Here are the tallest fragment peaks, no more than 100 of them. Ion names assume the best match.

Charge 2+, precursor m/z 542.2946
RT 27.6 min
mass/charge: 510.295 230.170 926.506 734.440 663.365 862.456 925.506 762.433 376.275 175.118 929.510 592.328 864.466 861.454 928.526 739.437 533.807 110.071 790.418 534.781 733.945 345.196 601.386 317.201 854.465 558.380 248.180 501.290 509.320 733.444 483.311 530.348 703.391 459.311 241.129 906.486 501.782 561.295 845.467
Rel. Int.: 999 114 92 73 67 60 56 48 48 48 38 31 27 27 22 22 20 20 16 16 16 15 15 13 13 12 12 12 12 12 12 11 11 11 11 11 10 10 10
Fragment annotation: y1 +R (175.118); b1 +[TMT6plex]-S (317.201); b3 +FQ (592.328); b4 +A (663.365); b5 +V (762.433); y6-CH4SO (703.391); b6-CH4SO (845.467); a5 (734.440); p-CH4SO^2 (510.295); tag ion (230.170)
Interpretation: [TMT6plex]-SFQAVM[Oxidation]R
P(correct): 90%
Other candidates: nothing close
Formula: C44[13C]4H79N12[15N]O13S; Theoretical neutral mass: 1082.5746 Da; Error: +0.1 ppm; Explained intensity: 68%; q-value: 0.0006; From protein: Iron-responsive element-binding protein 1 (ACO1, A0ABI7X6T6); Protein's organism: Felis catus

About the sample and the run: Species: Felis catus. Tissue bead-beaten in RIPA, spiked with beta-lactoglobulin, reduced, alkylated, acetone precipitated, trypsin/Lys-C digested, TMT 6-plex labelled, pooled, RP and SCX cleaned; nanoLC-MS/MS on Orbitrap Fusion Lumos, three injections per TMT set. Sample conditions: material: kidney cortex. The proteins were cleaved with trypsin. Measured on Orbitrap Fusion Lumos.